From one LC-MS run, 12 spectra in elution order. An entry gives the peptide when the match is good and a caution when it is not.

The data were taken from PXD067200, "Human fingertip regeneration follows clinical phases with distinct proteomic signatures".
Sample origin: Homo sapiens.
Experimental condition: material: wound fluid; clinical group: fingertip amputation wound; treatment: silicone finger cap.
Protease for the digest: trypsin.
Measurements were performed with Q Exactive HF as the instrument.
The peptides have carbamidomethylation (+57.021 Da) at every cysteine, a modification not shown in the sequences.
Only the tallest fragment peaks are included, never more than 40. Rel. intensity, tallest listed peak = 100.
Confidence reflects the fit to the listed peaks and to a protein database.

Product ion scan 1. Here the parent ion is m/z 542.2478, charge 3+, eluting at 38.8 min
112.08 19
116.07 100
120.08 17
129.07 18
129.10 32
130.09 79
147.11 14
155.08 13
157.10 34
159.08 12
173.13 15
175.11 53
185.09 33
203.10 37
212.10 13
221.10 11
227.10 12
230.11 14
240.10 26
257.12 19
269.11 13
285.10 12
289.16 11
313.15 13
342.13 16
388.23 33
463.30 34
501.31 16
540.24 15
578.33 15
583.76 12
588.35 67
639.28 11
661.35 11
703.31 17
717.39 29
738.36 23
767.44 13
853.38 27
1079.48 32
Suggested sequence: QSKDSAWDPSQTM[Oxidation]K (prob. 0.60) / anything else (prob. 0.40)
Peaks accounted for: 130.09 y1-NH3, 129.10 y1-H2O, 1079.48 y9, 540.24 y9++, 147.11 y1, 230.11 b4++, 583.76 y10++

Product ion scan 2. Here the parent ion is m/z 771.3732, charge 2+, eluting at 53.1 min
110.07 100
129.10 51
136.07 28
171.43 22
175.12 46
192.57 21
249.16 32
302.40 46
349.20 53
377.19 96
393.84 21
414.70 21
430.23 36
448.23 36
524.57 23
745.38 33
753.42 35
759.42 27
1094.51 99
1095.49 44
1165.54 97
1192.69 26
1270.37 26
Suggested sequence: no peptide assigned

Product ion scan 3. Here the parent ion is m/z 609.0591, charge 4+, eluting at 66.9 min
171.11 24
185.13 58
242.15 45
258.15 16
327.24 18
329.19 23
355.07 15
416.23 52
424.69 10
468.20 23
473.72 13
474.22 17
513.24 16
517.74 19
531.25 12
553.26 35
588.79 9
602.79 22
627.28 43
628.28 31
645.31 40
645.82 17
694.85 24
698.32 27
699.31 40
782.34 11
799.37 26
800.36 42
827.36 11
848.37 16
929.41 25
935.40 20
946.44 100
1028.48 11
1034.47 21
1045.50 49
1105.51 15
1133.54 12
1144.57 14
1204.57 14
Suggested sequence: SVFHGAIM[Oxidation]SVFPVVM[Oxidation]YFWKR (prob. 0.40) / anything else (prob. 0.60)
Peaks accounted for: 946.44 b9, 1045.50 b10, 645.31 b12++, 929.41 y6-NH3, 694.85 b13++, 1144.57 y8, 473.72 b9++, 1028.48 y7-NH3

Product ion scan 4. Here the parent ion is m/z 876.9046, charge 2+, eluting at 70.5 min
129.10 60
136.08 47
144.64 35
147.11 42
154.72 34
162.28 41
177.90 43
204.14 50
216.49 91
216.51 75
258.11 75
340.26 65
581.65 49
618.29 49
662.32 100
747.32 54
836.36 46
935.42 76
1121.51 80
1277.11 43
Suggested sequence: QEINFWVECQSQGK (prob. 0.90)
Peaks accounted for: 1121.51 y9, 935.42 y8, 258.11 b2, 129.10 y1-H2O, 204.14 y2, 836.36 y7, 147.11 y1

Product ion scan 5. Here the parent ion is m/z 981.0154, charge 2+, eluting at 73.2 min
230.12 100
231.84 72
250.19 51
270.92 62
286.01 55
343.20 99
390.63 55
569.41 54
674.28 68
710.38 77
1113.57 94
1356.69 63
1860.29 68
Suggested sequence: TQLYVTAQDEDQPVLLK (prob. 0.90)
Peaks accounted for: 230.12 b2, 343.20 b3, 1356.69 y12, 569.41 y5

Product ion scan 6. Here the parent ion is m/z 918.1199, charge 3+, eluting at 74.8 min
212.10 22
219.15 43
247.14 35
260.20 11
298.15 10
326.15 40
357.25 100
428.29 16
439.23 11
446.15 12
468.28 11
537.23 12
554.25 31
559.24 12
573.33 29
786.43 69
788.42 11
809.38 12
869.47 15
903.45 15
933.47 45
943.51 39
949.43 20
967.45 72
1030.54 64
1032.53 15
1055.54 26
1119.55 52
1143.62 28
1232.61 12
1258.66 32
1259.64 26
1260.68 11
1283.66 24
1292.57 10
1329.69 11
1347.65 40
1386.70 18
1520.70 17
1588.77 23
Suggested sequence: KLM[Oxidation]EQYGTPNNIDIWM[Oxidation]GGVSEPLK (prob. 0.90)
Peaks accounted for: 357.25 y3, 967.45 b8, 786.43 y8, 1119.55 y10, 933.47 y9, 1347.65 y12, 326.15 int. PNN, 554.25 int. PNNID, 573.33 y5, 1283.66 y12-CH4SO, 212.10 int. PN, 949.43 b8-H2O, 1520.70 b13, 869.47 y9-CH4SO, 1232.61 y11, 809.38 b6, 439.23 int. PNNI, 260.20 y2, 468.28 y4-H2O, 1292.57 b11

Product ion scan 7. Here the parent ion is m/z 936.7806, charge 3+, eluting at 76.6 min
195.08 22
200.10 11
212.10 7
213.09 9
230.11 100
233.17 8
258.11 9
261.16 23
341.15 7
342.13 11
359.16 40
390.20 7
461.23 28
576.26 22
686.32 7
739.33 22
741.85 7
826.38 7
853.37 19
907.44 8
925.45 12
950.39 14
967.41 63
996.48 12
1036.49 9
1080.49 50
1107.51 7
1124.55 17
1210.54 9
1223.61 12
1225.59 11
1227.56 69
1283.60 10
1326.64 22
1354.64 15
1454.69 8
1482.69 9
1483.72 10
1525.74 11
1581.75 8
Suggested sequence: TQEPTQQHFSVAQVFLNNYDAENK (prob. 0.99)
Peaks accounted for: 230.11 b2, 1227.56 y10, 967.41 y8, 1080.49 y9, 359.16 b3, 461.23 y4, 261.16 y2, 1326.64 y11, 739.33 y6, 576.26 y5, 853.37 y7, 1354.64 b12, 950.39 y8-NH3, 1525.74 y13, 200.10 int. AQ, 1225.59 y21++, 342.13 b3-NH3, 1283.60 b11, 1210.54 y10-NH3, 258.11 int. QE, 1482.69 b13, 213.09 b2-NH3, 1581.75 b14, 1454.69 y12, 212.10 b2-H2O, 341.15 b3-H2O, 741.85 b13++, 390.20 y3

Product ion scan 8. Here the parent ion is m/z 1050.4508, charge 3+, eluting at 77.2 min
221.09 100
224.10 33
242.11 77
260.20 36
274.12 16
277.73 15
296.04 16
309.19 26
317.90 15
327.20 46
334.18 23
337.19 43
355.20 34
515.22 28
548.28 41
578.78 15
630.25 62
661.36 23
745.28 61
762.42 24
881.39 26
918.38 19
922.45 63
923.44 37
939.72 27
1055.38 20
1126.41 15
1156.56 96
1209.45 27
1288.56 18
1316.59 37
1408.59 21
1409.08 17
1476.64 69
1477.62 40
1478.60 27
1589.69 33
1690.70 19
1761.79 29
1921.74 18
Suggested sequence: YGIPGSICDDYM[Oxidation]ATLCCPHCTLCQIK (prob. 0.90)
Peaks accounted for: 221.09 b2, 1156.56 y9, 242.11 int. PGS, 1476.64 y11, 922.45 y7, 630.25 int. PGSICD, 548.28 y4, 1316.59 y10, 260.20 y2, 355.20 int. IPGS, 224.10 int. PGS-H2O, 1589.69 y12, 1761.79 y14, 515.22 int. PGSIC, 881.39 y14++, 762.42 y6, 661.36 y5, 334.18 b3, 1408.59 y23++, 274.12 int. IC, 578.78 y9++

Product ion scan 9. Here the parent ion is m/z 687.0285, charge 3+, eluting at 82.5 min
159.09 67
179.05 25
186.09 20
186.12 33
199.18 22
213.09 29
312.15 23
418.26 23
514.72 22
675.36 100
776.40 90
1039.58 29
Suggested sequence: GKIPDVPGFSWVTPCISAK (prob. 0.60) / anything else (prob. 0.40)
Peaks accounted for: 675.36 y6, 776.40 y7, 159.09 Imm-W, 186.12 b2, 213.09 int. PD, 418.26 y4, 312.15 int. PDV

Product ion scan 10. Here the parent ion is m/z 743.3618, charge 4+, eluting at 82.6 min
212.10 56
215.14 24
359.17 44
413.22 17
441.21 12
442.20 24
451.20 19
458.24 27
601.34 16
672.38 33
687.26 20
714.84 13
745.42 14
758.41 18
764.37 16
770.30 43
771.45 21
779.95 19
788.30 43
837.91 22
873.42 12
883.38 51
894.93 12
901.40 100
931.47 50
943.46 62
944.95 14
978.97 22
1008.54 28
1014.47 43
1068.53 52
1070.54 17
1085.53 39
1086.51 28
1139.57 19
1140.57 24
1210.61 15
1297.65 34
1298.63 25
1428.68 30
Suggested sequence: GGHFCGATLIAPNFVMSAAHCVANVNVR (prob. 0.99)
Peaks accounted for: 901.40 b9, 943.46 y17++, 212.10 int. PN, 1068.53 y9, 883.38 b9-H2O, 931.47 y8, 359.17 int. PNF, 788.30 b8, 1014.47 b10, 770.30 b8-H2O, 1085.53 b11, 1297.65 y12, 672.38 y6, 1428.68 y13, 458.24 int. PNFV, 1140.57 y10 iso1, 442.20 b9-H2O++, 215.14 int. TL, 837.91 y15++, 978.97 y18++, 771.45 y7, 687.26 b7, 451.20 b9++, 1139.57 y10, 601.34 y5, 764.37 y14++, 1210.61 y11, 714.84 y13++, 894.93 y16++

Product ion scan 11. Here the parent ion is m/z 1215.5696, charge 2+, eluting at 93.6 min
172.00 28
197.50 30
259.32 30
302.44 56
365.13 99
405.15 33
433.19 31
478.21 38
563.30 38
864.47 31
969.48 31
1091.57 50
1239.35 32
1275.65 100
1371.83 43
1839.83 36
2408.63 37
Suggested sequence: CGFLLWCM[Oxidation]APSPSNGAELLYK (prob. 0.90)
Peaks accounted for: 1275.65 y12, 365.13 b3, 1091.57 y10, 478.21 b4, 1839.83 y16

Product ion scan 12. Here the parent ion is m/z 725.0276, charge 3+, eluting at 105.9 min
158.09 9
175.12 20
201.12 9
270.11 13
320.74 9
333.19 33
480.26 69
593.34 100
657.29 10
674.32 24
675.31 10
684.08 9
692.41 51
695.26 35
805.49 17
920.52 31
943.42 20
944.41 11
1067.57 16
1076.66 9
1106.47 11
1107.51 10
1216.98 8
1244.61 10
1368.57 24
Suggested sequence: ILGDM[Oxidation]QPGDYFDLVLFGTR (prob. 0.99)
Peaks accounted for: 593.34 y5, 480.26 y4, 692.41 y6, 695.26 int. PGDYFD, 333.19 y3, 920.52 y8, 674.32 b6, 1368.57 b12, 943.42 b9, 175.12 y1, 805.49 y7, 270.11 int. PGD, 1106.47 b10, 657.29 b6-NH3, 158.09 y1-NH3